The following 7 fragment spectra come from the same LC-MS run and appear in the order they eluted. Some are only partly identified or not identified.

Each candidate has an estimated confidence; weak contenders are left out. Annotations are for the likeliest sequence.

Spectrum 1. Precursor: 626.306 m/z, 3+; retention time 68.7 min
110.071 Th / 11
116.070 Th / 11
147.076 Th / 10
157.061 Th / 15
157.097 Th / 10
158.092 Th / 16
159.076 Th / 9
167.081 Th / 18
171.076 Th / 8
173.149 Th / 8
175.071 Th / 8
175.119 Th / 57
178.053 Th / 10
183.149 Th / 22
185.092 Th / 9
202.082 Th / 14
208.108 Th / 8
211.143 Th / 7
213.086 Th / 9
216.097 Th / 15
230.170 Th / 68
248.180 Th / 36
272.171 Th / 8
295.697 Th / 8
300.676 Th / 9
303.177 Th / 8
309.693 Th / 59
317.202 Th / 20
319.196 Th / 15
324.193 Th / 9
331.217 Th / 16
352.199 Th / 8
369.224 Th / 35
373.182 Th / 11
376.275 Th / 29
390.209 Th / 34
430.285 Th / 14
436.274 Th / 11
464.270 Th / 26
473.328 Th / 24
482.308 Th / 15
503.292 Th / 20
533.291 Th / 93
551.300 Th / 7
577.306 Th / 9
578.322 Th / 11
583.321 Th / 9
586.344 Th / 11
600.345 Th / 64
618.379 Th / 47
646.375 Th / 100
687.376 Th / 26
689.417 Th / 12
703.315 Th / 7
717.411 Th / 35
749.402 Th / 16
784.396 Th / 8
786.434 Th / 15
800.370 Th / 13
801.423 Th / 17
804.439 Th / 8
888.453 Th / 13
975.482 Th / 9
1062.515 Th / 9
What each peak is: {"175.119": "y1 +R", "303.177": "y2 +Q", "390.209": "y3 +S", "503.292": "y4 +I", "600.345": "y5 +P", "300.676": "y5++", "687.376": "y6 +S", "801.423": "y7 +N", "888.453": "y8 +S", "975.482": "y9 +S", "1062.515": "y10 +S", "317.202": "b1 +(tmt)-S", "464.270": "b2 +F", "158.092": "y1-NH3", "373.182": "y3-NH3", "583.321": "y5-NH3", "784.396": "y7-NH3", "533.291": "b3-H3PO4", "646.375": "b4-H3PO4", "717.411": "b5-H3PO4", "804.439": "b6-H3PO4", "436.274": "a2", "147.076": "int(SS-CO)", "157.061": "int(SS-H2O)", "157.097": "int(SP-CO)", "159.076": "int(AS)", "167.081": "int(SP-H2O)", "175.071": "int(SS)", "183.149": "int(PI-CO)", "185.092": "int(SP)", "202.082": "int(SN)", "211.143": "int(PI)", "216.097": "int(SQ)", "230.170": "intact tag"}
Peptide call: (tmt)-SFS(ph)LASSSNSPISQR - firm, 98%
Mods: a TMT 6/10/11-plex tag on the N-terminus and phosphorylation on S3; Bond coverage: 12 of 14

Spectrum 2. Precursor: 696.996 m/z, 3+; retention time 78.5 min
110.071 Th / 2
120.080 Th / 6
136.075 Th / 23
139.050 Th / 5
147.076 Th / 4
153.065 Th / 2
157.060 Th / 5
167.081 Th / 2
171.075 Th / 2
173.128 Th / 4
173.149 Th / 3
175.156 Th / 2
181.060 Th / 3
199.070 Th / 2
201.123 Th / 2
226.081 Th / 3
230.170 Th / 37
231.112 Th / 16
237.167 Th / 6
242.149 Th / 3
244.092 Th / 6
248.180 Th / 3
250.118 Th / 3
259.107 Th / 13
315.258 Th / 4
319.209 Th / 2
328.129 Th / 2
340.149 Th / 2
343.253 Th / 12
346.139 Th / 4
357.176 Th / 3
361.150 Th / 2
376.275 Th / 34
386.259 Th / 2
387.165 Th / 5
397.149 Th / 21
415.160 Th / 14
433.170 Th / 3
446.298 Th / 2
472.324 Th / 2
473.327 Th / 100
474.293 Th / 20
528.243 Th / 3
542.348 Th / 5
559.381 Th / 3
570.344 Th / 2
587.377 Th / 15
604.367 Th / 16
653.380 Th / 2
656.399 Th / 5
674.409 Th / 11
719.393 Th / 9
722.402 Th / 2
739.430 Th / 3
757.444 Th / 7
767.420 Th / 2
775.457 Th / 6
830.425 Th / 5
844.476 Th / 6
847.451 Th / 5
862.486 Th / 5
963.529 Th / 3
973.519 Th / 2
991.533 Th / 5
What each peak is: {"376.275": "y1 +K(tmt)", "473.327": "y2 +P", "237.167": "y2++", "343.253": "b1 +(tmt)-L", "474.293": "b2 +M", "587.377": "b3 +L", "674.409": "b4 +S", "775.457": "b5 +T", "862.486": "b6 +S", "991.533": "b7 +E", "542.348": "y3-H3PO4", "656.399": "b4-H2O", "757.444": "b5-H2O", "844.476": "b6-H2O", "973.519": "b7-H2O", "315.258": "a1", "446.298": "a2", "559.381": "a3", "963.529": "a7", "173.128": "int(LS-CO)", "201.123": "int(LS)", "136.075": "imm(Y)", "230.170": "intact tag"}
Peptide call: (tmt)-LMLSTSEYS(ph)QS(ph)PK(tmt) - fair, 80%; alternatively (tmt)-LMLSTSEY(ph)SQS(ph)PK(tmt) - speculative, 20%

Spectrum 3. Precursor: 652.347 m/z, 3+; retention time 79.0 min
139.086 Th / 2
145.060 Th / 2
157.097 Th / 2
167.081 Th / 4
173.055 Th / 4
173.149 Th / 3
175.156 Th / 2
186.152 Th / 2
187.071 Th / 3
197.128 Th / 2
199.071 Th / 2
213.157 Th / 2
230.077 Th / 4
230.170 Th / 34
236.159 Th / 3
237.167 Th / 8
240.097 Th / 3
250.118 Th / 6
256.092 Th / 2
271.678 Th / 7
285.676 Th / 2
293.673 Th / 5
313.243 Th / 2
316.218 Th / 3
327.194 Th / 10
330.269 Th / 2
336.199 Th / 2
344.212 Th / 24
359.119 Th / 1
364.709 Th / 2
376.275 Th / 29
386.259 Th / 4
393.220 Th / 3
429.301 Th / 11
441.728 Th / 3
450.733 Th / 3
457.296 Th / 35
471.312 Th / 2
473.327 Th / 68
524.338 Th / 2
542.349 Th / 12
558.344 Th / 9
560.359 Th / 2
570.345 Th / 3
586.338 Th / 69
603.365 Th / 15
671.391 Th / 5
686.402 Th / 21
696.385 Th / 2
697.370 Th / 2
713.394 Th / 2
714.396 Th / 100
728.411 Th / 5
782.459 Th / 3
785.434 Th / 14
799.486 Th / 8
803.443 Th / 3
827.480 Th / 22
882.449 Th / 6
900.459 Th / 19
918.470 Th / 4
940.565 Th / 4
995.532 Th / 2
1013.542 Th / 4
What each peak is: {"376.275": "y1 +K(tmt)", "344.212": "b1 +(tmt)-N", "457.296": "b2 +L", "558.344": "b3 +T", "799.486": "b5 +LQ", "782.459": "b5-NH3", "316.218": "a1", "429.301": "a2", "230.170": "intact tag"}
Peptide call: (tmt)-NLTLQLEQES(ph)NK(tmt) - good, 90%
Mods: a TMT 6/10/11-plex tag on the N-terminus, phosphorylation on S10 and a TMT 6/10/11-plex tag on K12; Bond coverage: 5 of 11

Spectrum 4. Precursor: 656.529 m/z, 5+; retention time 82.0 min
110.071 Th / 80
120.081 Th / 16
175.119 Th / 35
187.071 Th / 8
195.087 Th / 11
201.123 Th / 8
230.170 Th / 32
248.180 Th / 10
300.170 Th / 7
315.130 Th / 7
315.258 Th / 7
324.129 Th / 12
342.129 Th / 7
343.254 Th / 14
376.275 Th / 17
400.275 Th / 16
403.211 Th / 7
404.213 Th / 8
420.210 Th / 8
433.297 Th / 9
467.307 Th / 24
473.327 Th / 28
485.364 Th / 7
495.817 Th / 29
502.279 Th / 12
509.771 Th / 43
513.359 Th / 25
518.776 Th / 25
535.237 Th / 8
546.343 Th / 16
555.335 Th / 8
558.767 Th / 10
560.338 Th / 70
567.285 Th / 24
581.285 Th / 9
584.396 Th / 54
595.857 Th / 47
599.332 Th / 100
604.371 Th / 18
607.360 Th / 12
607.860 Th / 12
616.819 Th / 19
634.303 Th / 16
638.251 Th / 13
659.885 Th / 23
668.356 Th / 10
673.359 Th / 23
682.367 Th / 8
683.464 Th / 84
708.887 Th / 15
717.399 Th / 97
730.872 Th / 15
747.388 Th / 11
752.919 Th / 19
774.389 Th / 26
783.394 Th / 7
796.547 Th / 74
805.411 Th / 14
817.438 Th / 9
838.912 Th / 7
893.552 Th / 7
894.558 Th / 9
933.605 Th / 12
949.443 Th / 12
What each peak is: {"175.119": "y1 +R", "502.279": "y4 +PMV", "599.332": "y5 +P", "300.170": "y5++", "343.254": "b1 +(tmt)-L", "400.275": "b2 +G", "513.359": "b3 +I", "584.396": "b4 +A", "683.464": "b5 +V", "796.547": "b6 +I", "933.605": "b7 +H", "467.307": "b7++", "495.817": "b8++ +G", "560.338": "b9++ +E", "595.857": "b10++ +A", "659.885": "b11++ +Q", "717.399": "b12++ +D", "752.919": "b13++ +A", "817.438": "b14++ +E", "668.356": "y6-H3PO4", "805.411": "y7-H3PO4", "403.211": "y7-H3PO4++", "509.771": "y9-H3PO4++", "567.285": "y10-H3PO4++", "616.819": "y11-H3PO4++", "673.359": "y12-H3PO4++", "730.872": "y13-H3PO4++", "774.389": "y14-H3PO4++", "838.912": "y15-H3PO4++", "708.887": "b12-NH3++", "315.258": "a1", "485.364": "a3", "187.071": "int(GE)", "195.087": "int(HG)", "315.130": "int(AQD)", "324.129": "int(HGE)", "110.071": "imm(H)", "230.170": "intact tag"}
Peptide call: (tmt)-LGIAVIHGEAQDAESDLVDGRHS(ph)PPMVR - firm, 99%
Mods: a TMT 6/10/11-plex tag on the N-terminus and phosphorylation on S23; Bond coverage: 17 of 27

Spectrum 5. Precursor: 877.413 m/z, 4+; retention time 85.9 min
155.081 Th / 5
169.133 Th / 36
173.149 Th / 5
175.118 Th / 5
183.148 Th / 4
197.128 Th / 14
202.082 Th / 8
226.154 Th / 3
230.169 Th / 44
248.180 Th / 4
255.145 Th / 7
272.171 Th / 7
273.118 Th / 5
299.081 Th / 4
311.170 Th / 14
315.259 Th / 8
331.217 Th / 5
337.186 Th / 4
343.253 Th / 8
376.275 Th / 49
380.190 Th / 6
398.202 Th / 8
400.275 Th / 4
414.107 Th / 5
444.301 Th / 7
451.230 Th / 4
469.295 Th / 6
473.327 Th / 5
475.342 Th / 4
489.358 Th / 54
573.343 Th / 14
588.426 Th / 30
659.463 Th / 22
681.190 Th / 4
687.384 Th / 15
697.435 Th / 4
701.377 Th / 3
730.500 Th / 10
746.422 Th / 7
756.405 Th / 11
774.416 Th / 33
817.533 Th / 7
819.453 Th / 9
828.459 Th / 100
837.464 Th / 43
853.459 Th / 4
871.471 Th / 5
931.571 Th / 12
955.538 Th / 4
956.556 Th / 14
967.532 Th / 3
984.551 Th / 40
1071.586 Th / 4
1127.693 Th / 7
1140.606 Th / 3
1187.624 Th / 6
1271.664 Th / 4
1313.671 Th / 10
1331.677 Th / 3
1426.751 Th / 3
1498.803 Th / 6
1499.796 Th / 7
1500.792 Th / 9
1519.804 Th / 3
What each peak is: {"376.275": "y1 +K(tmt)", "489.358": "y2 +L", "588.426": "y3 +V", "659.463": "y4 +A", "730.500": "y5 +A", "817.533": "y6 +S", "931.571": "y7 +N", "1127.693": "y9 +PV", "331.217": "b1 +(tmt)-T", "444.301": "b2 +L", "573.343": "b3 +E", "687.384": "b4 +N", "774.416": "b5 +S", "871.471": "b6 +P", "984.551": "b7 +I", "1071.586": "b8 +S", "756.405": "b5-H2O", "853.459": "b6-H2O", "967.532": "b7-NH3", "1140.606": "b9-H3PO4", "746.422": "a5", "956.556": "a7", "155.081": "int(GP)", "169.133": "int(PV-CO)", "197.128": "int(PV)", "202.082": "int(NS)", "273.118": "int(NSA)", "311.170": "int(PVN)", "398.202": "int(PVNS)", "230.169": "intact tag"}
Peptide call: (tmt)-TLENSPISS(ph)C(cam)DTS(ph)DTEGPVPVNSAAVLK(tmt) - speculative, 25%; alternatively (tmt)-TLENSPISS(ph)C(cam)DT(ph)SDTEGPVPVNSAAVLK(tmt) - speculative, 20%; alternatively (tmt)-TLENSPISS(ph)C(cam)DTSDT(ph)EGPVPVNSAAVLK(tmt) - speculative, 20%; alternatively (tmt)-TLENSPISSC(cam)DT(ph)S(ph)DTEGPVPVNSAAVLK(tmt) - speculative, 10%

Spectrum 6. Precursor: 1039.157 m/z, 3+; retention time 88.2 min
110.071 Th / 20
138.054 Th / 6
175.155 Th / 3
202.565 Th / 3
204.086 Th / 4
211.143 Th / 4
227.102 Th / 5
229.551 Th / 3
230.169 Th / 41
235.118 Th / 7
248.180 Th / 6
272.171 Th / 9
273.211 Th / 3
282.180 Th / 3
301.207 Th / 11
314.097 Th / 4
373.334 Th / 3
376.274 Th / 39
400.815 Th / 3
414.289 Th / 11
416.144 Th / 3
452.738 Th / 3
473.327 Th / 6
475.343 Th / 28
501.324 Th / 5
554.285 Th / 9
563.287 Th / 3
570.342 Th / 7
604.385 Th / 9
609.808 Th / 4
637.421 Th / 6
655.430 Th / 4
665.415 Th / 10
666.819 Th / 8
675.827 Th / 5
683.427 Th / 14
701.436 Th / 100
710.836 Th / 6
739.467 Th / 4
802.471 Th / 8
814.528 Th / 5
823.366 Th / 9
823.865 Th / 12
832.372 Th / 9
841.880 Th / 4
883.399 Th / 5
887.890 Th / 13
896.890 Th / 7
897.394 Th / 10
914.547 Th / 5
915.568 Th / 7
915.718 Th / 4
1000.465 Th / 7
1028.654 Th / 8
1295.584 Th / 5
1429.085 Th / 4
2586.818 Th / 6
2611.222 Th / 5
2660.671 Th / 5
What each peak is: {"376.274": "y1 +K(tmt)", "475.343": "y2 +V", "604.385": "y3 +E", "701.436": "y4 +P", "814.528": "y5 +I", "915.568": "y6 +T", "1028.654": "y7 +L", "301.207": "b1 +(tmt)-A", "414.289": "b2 +L", "501.324": "b3 +S", "570.342": "b4-H3PO4", "683.427": "b5-H3PO4", "554.285": "b9-H3PO4++", "675.827": "b11-H3PO4++", "273.211": "a1", "473.327": "a3", "211.143": "int(IP)", "227.102": "int(PE)", "110.071": "imm(H)", "230.169": "intact tag"}
Peptide call: (tmt)-ALSS(ph)LHGDDQDS(ph)EDEVLTIPEVK(tmt) - firm, 98%
Mods: a TMT 6/10/11-plex tag on the N-terminus, phosphorylation on S4, phosphorylation on S12 and a TMT 6/10/11-plex tag on K23; Bond coverage: 10 of 22

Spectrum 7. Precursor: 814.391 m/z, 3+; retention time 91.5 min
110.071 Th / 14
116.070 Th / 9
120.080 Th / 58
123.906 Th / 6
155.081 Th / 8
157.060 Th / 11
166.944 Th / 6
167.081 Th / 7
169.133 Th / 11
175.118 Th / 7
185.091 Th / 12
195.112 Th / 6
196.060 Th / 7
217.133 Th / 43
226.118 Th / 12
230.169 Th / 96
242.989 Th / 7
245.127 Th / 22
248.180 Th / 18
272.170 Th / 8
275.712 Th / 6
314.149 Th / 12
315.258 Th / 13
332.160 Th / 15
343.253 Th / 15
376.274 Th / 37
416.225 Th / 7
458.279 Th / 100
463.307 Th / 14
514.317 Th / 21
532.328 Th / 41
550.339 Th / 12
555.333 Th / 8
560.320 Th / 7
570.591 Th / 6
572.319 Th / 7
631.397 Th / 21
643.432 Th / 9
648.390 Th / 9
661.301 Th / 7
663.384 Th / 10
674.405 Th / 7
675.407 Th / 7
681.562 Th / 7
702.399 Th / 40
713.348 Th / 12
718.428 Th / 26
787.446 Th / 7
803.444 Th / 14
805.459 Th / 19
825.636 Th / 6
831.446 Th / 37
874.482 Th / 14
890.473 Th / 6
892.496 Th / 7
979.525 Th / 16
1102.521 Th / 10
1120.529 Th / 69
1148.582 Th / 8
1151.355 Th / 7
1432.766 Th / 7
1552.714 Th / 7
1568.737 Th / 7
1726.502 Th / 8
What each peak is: {"376.274": "y1 +K(tmt)", "463.307": "y2 +S", "343.253": "b1 +(tmt)-L", "458.279": "b2 +D", "555.333": "b3 +P", "702.399": "b4 +F", "831.446": "b5 +E", "1120.529": "b8 +SSD", "532.328": "y3-H3PO4", "631.397": "y4-H3PO4", "718.428": "y5-H3PO4", "805.459": "y6-H3PO4", "892.496": "y7-H3PO4", "979.525": "y8-H3PO4", "713.348": "y12-H3PO4++", "1102.521": "b8-H2O", "315.258": "a1", "674.405": "a4", "803.444": "a5", "217.133": "int(PF-CO)", "245.127": "int(PF)", "314.149": "int(PFS-H2O)", "332.160": "int(PFS)", "120.080": "imm(F)", "230.169": "intact tag"}
Peptide call: (tmt)-LDPFESSDPFSSSSVS(ph)SK(tmt) - fair, 70%; alternatively (tmt)-LDPFESSDPFSSSS(ph)VSSK(tmt) - speculative, 20%

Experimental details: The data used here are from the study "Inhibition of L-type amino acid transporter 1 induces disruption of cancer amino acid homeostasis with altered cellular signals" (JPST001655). The sample was obtained from Homo sapiens. The sample: material: biliary tract cancer cells; strain: KKU-100; time: 15 min; extract: Fe(III)-IMAC phosphopeptide enrichment. Cleavage enzyme: trypsin. MS instrument: Q Exactive.